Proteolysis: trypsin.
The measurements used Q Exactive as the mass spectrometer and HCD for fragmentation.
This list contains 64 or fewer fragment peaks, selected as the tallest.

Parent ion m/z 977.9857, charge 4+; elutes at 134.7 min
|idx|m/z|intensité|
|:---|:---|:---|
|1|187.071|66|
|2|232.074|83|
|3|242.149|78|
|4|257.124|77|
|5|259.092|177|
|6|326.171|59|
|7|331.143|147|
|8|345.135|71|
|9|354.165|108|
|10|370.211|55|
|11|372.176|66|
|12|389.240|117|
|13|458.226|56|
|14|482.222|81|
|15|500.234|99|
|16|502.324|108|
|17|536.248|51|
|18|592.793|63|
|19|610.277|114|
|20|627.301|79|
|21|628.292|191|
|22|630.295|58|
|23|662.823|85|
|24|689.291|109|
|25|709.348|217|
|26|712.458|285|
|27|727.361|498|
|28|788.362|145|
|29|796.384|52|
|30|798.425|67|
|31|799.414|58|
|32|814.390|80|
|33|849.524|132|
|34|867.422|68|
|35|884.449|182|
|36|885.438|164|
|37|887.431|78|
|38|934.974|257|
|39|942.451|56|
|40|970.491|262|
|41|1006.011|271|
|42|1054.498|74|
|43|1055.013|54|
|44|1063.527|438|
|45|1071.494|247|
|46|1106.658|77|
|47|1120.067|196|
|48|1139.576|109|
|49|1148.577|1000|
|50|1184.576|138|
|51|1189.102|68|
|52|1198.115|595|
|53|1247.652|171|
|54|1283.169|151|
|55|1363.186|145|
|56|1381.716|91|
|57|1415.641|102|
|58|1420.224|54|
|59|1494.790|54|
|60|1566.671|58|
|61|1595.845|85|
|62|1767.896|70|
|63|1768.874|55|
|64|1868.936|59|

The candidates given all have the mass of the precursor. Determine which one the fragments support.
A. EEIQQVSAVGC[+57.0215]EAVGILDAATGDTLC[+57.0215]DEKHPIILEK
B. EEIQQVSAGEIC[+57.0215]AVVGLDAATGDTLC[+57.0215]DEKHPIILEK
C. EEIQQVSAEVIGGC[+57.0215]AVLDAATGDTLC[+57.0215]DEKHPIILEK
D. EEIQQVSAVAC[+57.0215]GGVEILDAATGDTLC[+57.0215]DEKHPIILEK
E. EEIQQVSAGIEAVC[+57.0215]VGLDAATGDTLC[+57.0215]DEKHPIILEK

Option B. How many b and y ions does each candidate match? 25 for A, 34 for B, 25 for C, 25 for D and 30 for E.

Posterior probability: 99%
Annotation:
y3 +LEK	389.240
y4 +I	502.324
y6 +PI	712.458
y7 +H	849.524
y9 +EK	1106.658
y11 +C[+57.0215]D	1381.716
y12 +L	1494.790
y13 +T	1595.845
y13^2	798.425
y15 +GD	1767.896
y15^2	884.449
y16 +T	1868.936
y16^2	934.974
y17^2 +A	970.491
y18^2 +A	1006.011
y19^2 +D	1063.527
y19^3	709.348
y20^2 +L	1120.067
y21^2 +G	1148.577
y22^2 +V	1198.115
y23^2 +V	1247.652
y24^2 +A	1283.169
y25^2 +C[+57.0215]	1363.186
b2 +EE	259.092
b3 +I	372.176
b4 +Q	500.234
b5 +Q	628.292
b6 +V	727.361
b7 +S	814.390
b8 +A	885.438
b9 +G	942.451
b10 +E	1071.494
b11 +I	1184.576
b13 +C[+57.0215]A	1415.641
y19-17^2	1055.013
y21-18^2	1139.576
y22-18^2	1189.102
b3-18	354.165
b4-18	482.222
b5-18	610.277
b7-18	796.384
b8-18	867.422
int. GE	187.071
int. C[+57.0215]A	232.074
int. IQ	242.149
int. QQ	257.124
int. C[+57.0215]AV	331.143
int. IQQ	370.211